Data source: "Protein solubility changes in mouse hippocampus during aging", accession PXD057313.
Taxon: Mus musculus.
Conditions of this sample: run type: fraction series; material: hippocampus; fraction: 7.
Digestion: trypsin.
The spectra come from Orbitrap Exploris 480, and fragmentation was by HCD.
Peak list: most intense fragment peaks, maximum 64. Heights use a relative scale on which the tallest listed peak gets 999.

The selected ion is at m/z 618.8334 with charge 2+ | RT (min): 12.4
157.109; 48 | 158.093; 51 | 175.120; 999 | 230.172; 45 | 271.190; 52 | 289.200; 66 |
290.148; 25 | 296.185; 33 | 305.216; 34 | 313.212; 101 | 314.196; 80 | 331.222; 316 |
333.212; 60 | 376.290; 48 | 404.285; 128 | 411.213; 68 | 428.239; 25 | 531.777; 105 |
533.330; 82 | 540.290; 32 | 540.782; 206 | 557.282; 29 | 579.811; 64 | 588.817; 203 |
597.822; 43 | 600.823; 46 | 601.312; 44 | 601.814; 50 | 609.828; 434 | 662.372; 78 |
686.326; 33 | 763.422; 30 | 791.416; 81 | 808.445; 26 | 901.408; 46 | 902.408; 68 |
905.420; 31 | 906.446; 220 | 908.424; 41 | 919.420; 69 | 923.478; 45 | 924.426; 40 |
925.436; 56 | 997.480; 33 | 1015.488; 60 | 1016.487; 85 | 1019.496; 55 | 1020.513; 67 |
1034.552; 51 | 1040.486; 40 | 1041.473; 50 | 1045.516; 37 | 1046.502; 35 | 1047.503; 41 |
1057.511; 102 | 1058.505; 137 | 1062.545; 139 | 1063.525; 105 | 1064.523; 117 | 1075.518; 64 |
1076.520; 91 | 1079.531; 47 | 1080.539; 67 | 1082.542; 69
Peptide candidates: {"(tmtpro)-VEEEDRR": 0.99}
Theoretical neutral mass: 1235.6431 Da
Precursor error: +7.4 ppm
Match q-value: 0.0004
Precursor neutral mass: 1235.652 Da
Residues whose order the peaks leave open: none
Marked peaks: y1-H2O+ 157.109; y1-NH3+ 158.093; y1+ 175.120; whole tag 305.216; y2-H2O+ 313.212; y2-NH3+ 314.196; y2+ 331.222; a1+ 376.290; b1+ 404.285; y3-H2O+ 428.239; b6++ 531.777; b2+ 533.330; y4-H2O+ 557.282; precursor-H2O++ 609.828; b3+ 662.372; y5-H2O+ 686.326; a4+ 763.422; b4+ 791.416; b5+ 906.446; a6+ 1034.552; b6-NH3+ 1045.516; b6+ 1062.545